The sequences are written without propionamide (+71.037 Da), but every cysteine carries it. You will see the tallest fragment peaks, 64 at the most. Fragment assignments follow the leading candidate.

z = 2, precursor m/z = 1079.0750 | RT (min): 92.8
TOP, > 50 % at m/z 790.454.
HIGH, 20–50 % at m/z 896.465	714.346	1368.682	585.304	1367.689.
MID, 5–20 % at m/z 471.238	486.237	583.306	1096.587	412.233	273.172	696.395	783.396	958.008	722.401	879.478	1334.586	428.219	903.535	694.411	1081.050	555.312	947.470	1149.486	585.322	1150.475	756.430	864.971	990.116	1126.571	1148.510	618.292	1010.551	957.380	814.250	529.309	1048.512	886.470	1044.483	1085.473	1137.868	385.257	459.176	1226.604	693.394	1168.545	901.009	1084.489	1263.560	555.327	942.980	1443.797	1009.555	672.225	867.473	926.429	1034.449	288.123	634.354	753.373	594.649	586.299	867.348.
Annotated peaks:
385.257  y3 +IPR
790.454  y7
903.535  y8 +I
1443.797  y13
722.401  y13++
864.971  y16++ +GVE
958.008  y17++ +W
486.237  b4
585.304  b5 +V
714.346  b6 +E
1367.689  b12
1368.682  b12 M+1
Putative peptide: EIWGVEPSDLQIPPPNIPR, probability 99%
Mods: none; Backbone bonds with an ion: 8 of 18; From protein: Glycogen phosphorylase, brain form (PYGB, P11216); Residues: 824-842; Precursor neutral mass: 2156.135 Da; Residues whose order the peaks leave open: E1-I2, P7-Q11, P13-N16, I17-R19

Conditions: The sample comes from Homo sapiens. Digestion: trypsin. The spectra were recorded on timsTOF Pro.